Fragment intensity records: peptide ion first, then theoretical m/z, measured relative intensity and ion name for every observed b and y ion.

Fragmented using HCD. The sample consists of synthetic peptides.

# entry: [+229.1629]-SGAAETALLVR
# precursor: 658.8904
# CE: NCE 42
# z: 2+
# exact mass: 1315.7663
m/z	RA	label
175.119	1.00	y1
274.187	0.11	y2
317.202	0.16	b1
374.224	0.10	b2
387.271	0.07	y3
445.261	0.16	b3
500.355	0.03	y4
516.298	0.15	b4
571.393	0.04	y5
645.341	0.19	b5
672.440	0.11	y6
746.388	0.18	b6
801.483	0.02	y7
817.425	0.34	b7
872.520	0.03	y8
930.509	0.15	b8
943.557	0.02	y9
1000.579	0.06	y10
1043.593	0.03	b9
1142.662	0.03	b10
END

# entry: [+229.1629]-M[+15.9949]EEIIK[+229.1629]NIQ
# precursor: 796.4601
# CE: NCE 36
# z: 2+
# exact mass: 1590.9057
m/z	RA	label
147.076	0.13	y1
260.160	0.05	y2
377.206	0.13	b1
506.248	0.07	b2
609.862	0.16	b6(2+)
635.291	0.19	b3
666.883	0.46	b7(2+)
723.426	0.19	b8(2+)
731.461	1.00	y4
748.375	0.22	b4
844.545	0.53	y5
861.459	0.15	b5
957.629	0.31	y6
1086.672	0.26	y7
1215.715	0.38	y8
END

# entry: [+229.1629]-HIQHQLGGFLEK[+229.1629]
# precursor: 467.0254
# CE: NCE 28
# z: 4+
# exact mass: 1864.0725
m/z	RA	label
309.705	0.06	y3(2+)
348.536	0.03	b7(3+)
367.229	0.03	b1
367.544	0.06	b8(3+)
373.219	0.06	b4(2+)
376.276	0.71	y1
437.248	0.41	b5(2+)
480.313	0.04	b2
493.790	0.24	b6(2+)
505.318	0.99	y2
522.301	0.16	b7(2+)
550.812	1.00	b8(2+)
608.372	0.05	b3
618.402	0.11	y3
624.346	0.63	b9(2+)
680.888	0.07	b10(2+)
745.431	0.05	b4
END

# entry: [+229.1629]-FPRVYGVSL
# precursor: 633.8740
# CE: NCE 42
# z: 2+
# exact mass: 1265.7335
m/z	RA	label
132.102	0.43	y1
219.134	0.75	y2
318.202	0.01	y3
365.234	0.06	b4(2+)
375.224	0.01	y4
377.239	1.00	b1
446.766	0.07	b5(2+)
475.276	0.36	b6(2+)
524.811	0.12	b7(2+)
538.287	0.03	y5
568.327	0.13	b8(2+)
630.393	0.05	b3
729.461	0.01	b4
890.509	0.31	y8
892.524	0.07	b5
949.546	0.10	b6
1048.614	0.02	b7
END

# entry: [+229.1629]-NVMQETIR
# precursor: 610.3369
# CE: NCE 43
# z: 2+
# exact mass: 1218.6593
m/z	RA	label
175.119	1.00	y1
288.203	0.11	y2
344.213	0.48	b1
389.251	0.22	y3
443.282	0.57	b2
518.293	0.05	y4
574.322	0.45	b3
646.352	0.05	y5
702.381	0.24	b4
777.392	0.09	y6
831.423	0.18	b5
876.461	0.07	y7
932.471	0.06	b6
END

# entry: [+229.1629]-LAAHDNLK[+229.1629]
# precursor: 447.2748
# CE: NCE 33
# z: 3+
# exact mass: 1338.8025
m/z	RA	label
311.697	0.21	b4(2+)
343.254	0.06	b1
369.211	0.37	b5(2+)
376.276	0.77	y1
414.291	0.28	b2
426.232	0.17	b6(2+)
428.248	0.04	y5(2+)
482.774	0.03	b7(2+)
485.328	1.00	b3
489.360	0.28	y2
603.403	0.40	y3
622.387	0.07	b4
718.430	0.24	y4
737.414	0.02	b5
END

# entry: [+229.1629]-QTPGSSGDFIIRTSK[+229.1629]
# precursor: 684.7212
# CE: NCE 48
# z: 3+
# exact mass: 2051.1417
m/z	RA	label
120.081	0.58	Imm-F
358.229	1.00	b1
360.732	0.02	y4(2+)
376.276	0.21	y1
417.274	0.01	y5(2+)
459.276	0.45	b2
463.308	0.24	y2
473.816	0.02	y6(2+)
547.350	0.10	y7(2+)
564.355	0.24	y3
613.351	0.08	b4
700.383	0.05	b5
720.457	0.01	y4
787.415	0.01	b6
797.444	0.04	y13(2+)
844.436	0.02	b7
959.463	0.19	b8
1093.693	0.03	y7
1106.532	0.03	b9
1439.806	0.02	y11
1593.880	0.01	y13
END

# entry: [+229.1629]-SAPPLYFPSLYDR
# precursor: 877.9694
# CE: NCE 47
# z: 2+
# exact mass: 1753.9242
m/z	RA	label
175.119	0.55	y1
290.146	0.04	y2
317.202	1.00	b1
388.239	0.53	b2
453.209	0.04	y3
485.292	0.09	b3
566.293	0.03	y4
582.345	0.01	b4
653.325	0.02	y5
695.429	0.11	b5
750.378	0.08	y6
858.492	0.03	b6
897.446	0.02	y7
1060.510	0.02	y8
1270.647	0.02	y10
END

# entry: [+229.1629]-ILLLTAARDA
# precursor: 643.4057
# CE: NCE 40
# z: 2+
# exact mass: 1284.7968
m/z	RA	label
205.082	0.08	y2
343.254	1.00	b1
361.183	0.08	y3
432.220	0.09	y4
456.338	0.70	b2
503.257	0.11	y5
569.422	0.82	b3
598.882	0.14	b9(2+)
604.305	0.19	y6
682.506	0.44	b4
717.389	0.23	y7
783.554	0.25	b5
830.473	0.28	y8
854.591	0.08	b6
925.628	0.08	b7
943.557	0.47	y9
END